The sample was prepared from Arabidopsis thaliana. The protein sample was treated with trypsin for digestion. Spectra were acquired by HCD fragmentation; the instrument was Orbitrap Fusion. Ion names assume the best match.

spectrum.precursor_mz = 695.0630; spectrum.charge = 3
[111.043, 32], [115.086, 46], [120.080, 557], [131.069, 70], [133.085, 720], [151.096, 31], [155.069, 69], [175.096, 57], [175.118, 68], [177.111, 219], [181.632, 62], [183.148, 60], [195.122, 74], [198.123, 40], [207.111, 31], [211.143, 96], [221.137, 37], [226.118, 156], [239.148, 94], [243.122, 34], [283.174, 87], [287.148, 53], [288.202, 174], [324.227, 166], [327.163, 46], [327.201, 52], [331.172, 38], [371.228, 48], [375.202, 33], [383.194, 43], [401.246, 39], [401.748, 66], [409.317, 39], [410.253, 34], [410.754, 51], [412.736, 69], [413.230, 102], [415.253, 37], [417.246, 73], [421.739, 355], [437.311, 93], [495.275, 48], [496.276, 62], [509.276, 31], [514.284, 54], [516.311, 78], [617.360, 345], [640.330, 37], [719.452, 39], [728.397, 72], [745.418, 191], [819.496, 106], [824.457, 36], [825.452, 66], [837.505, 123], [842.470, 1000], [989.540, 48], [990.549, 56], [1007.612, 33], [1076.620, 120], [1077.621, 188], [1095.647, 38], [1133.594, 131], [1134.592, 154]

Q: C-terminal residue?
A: Residue: arginine (R).

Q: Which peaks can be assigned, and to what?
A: 120.08 is imm(F); 175.12 is y1; 183.15 is a2; 198.12 is internal PQ-CO; 211.14 is b2; 226.12 is internal PQ; 288.20 is y2; 324.23 is b3; 327.16 is internal PQT; 409.32 is a4; 412.74 is y7-H2O++; 417.25 is y3; 421.74 is y7++; 437.31 is b4; 495.28 is y8++; 514.28 is internal PTTTI; 516.31 is y4; 617.36 is y5; 728.40 is y6-NH3; 745.42 is y6; 819.50 is b8-H2O; 824.46 is y7-H2O; 825.45 is y7-NH3; 837.51 is b8; 842.47 is y7; 989.54 is y8; 990.55 is y8 M+1; 1007.61 is b10; 1133.59 is y10; 1134.59 is y10 M+1

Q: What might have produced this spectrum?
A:
1. LPILPTTTIGSFPQTVELR	0.99

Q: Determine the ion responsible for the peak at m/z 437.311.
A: The ion b4 accounts for m/z 437.311: the first 4 residues (LPIL), charge 1+.

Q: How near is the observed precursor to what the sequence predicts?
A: Taking 695.0648 as the calculated m/z, the error equals -2.6 ppm.

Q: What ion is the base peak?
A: That's y7 at m/z 842.470, in other words the last 7 residues (PQTVELR), charge 1+.

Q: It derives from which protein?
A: 5-methyltetrahydropteroyltriglutamate--homocysteine methyltransferase 1 (MS1, O50008), residues 429 to 447 (not unique: other genes encoding it, 4).